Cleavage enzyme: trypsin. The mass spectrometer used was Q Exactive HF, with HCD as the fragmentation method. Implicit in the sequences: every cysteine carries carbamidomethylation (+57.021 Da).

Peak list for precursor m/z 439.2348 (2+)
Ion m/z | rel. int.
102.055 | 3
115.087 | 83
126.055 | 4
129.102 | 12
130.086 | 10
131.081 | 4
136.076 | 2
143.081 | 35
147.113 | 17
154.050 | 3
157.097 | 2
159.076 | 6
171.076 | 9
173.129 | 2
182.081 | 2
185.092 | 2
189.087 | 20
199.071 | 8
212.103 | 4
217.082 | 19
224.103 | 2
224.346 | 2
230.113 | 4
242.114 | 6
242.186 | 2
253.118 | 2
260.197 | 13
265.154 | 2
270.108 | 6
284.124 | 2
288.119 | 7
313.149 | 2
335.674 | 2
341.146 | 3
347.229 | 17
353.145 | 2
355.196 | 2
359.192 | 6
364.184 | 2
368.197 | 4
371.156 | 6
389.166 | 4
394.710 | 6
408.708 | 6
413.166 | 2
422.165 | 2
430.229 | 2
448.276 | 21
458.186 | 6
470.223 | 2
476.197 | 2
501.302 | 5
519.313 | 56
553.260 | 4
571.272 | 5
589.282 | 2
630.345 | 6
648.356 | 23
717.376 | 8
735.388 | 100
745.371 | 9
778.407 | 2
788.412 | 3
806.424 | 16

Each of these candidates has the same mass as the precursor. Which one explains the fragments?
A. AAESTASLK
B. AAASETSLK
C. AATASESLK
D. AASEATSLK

D

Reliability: 99%
Peak labels:
E immonium 102.055
a2 115.087
y1-H2O 129.102
y1-NH3 130.086
internal AS-CO 131.081
b2 143.081
y1 147.113
internal AS 159.076
internal TS-H2O 171.076
internal TS 189.087
internal SE-H2O 199.071
b3-H2O 212.103
internal SE 217.082
b3 230.113
y2-H2O 242.186
y2 260.197
internal ASE-H2O 270.108
internal ASE 288.119
b4-H2O 341.146
y3 347.229
y7-H2O²⁺ 359.192
y7²⁺ 368.197
internal SEAT 389.166
y8-H2O²⁺ 394.710
precursor-H2O²⁺ 430.229
y4 448.276
y5-H2O 501.302
y5 519.313
y6-H2O 630.345
y6 648.356
y7-H2O 717.376
y7 735.388
y8-H2O 788.412
y8 806.424